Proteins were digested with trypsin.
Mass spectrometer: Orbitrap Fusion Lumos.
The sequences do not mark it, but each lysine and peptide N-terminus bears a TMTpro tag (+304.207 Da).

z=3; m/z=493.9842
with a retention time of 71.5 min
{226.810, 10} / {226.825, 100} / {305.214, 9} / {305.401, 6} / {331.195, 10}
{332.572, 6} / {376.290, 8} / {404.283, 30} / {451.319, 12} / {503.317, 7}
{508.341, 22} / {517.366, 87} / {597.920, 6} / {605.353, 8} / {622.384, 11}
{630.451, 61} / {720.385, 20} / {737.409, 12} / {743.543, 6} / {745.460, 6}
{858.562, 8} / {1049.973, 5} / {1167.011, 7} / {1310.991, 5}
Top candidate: VLLIDNGK
ID confidence: very strong
Alternative assignments: none found
Modified residues: only the fixed ones; Molecular formula: C55[13C]14H120N12[15N]4O18; Precursor mass error: -0.7 ppm; Bond coverage: 7 of 7; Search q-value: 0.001; Observed mass: 1478.931 Da; Residues whose order the peaks leave open: none
Assignments:
305.214: intact tag
376.290: a1
404.283: b1
451.319: y1
508.341: y2
517.366: b2
605.353: y3-NH3
622.384: y3
630.451: b3
720.385: y4-NH3
737.409: y4
858.562: b5